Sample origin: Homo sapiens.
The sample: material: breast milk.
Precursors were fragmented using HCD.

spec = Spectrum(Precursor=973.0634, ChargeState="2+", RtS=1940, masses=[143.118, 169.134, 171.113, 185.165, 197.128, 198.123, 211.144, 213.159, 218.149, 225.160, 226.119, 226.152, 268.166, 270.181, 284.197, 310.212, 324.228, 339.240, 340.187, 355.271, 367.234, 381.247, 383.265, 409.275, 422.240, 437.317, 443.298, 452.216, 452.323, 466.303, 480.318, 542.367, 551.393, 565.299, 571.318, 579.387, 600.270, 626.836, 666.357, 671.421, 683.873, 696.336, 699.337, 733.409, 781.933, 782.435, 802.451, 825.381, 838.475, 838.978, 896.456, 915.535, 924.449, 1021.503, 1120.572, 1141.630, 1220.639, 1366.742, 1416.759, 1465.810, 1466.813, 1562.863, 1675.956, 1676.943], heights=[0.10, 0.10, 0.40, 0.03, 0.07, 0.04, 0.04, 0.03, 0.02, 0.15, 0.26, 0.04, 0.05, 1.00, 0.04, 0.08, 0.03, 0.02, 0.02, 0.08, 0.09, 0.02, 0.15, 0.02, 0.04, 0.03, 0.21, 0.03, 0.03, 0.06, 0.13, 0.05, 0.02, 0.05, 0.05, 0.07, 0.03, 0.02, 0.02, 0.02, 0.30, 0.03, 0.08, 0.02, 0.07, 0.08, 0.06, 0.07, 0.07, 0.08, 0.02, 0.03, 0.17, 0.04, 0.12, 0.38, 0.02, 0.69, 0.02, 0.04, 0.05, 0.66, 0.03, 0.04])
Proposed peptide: AVVLPVPQPEIMEVPKAK
Estimated confidence: firm
Other candidates: -
Chemical formula: C90H153N21O24S
Share of listed intensity explained: 84%
From protein: Beta-casein (CSN2, P05814)
Residues: 88-105
Precursor neutral mass: 1944.112 Da
Residues whose order the peaks leave open: A1-V2, P7-Q8, P9-E10, M12-E13, P15-K16, A17-K18
What each peak is: 143.12 (a_2) | 169.13 (int(PV-28)) | 171.11 (b_2) | 185.17 (int(VL-28)) | 197.13 (int(PV)) | 198.12 (int(PQ-28)) | 211.14 (int(LP)) | 213.16 (int(VL)) | 218.15 (y_2) | 226.12 (int(PQ)) | 270.18 (b_3) | 310.21 (int(VLP)) | 340.19 (int(PEI)) | 355.27 (a_4) | 383.27 (b_4) | 422.24 (int(PVPQ)) | 443.30 (y_4) | 452.22 (int(PQPE)) | 452.32 (a_5) | 480.32 (b_5) | 542.37 (y_5) | 551.39 (a_6) | 565.30 (int(PQPEI)) | 571.32 (y_10^2) | 579.39 (b_6) | 600.27 (int(PEIME)) | 626.84 (y_11-17^2) | 683.87 (y_12^2) | 696.34 (int(PQPEIM)) | 699.34 (int(PEIMEV)) | 733.41 (y_13^2) | 781.93 (y_14^2) | 782.44 (y_14^2 13C) | 802.45 (y_7) | 838.48 (y_15^2) | 838.98 (y_15^2 13C) | 915.54 (y_8) | 1141.63 (y_10) | 1366.74 (y_12) | 1465.81 (y_13) | 1466.81 (y_13 13C) | 1562.86 (y_14) | 1675.96 (y_15)